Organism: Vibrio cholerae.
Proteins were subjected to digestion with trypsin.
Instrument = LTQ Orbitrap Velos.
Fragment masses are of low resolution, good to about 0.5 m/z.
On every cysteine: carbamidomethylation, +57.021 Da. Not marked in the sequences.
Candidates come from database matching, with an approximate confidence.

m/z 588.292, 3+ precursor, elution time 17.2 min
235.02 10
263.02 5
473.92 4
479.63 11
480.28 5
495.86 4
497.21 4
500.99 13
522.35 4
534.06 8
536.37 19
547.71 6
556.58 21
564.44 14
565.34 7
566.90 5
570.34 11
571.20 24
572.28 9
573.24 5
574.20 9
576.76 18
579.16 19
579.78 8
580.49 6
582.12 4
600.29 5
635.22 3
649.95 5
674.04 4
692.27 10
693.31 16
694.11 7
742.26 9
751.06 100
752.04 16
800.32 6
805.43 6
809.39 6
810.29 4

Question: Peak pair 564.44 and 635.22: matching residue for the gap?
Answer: The step is 70.78; alanine (A) has residue mass 71.04 and matches it.

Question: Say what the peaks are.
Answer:
* 564.44 = y4
* 635.22 = y5 +A
* 692.27 = y6 +G
* 805.43 = y7 +L
* 649.95 = y11++
* 693.31 = y12++ +S
* 751.06 = y13++ +D
* 500.99 = y13+++
* 800.32 = y14++ +V
* 263.02 = b2 +YV
* 479.63 = b8++
* 536.37 = b9++ +L
* 600.29 = b11++ +GA
* 674.04 = b12++ +F
* 235.02 = a2
* 574.20 = a5
* 565.34 = y4 iso1

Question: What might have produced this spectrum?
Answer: YVDSHRAELGAFQNR (confidence 99%)

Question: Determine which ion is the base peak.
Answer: What appears at m/z 751.06 is y13++, namely the last 13 residues (DSHRAELGAFQNR), charge 2+.

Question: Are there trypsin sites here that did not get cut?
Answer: Count: 1. Location: after R6.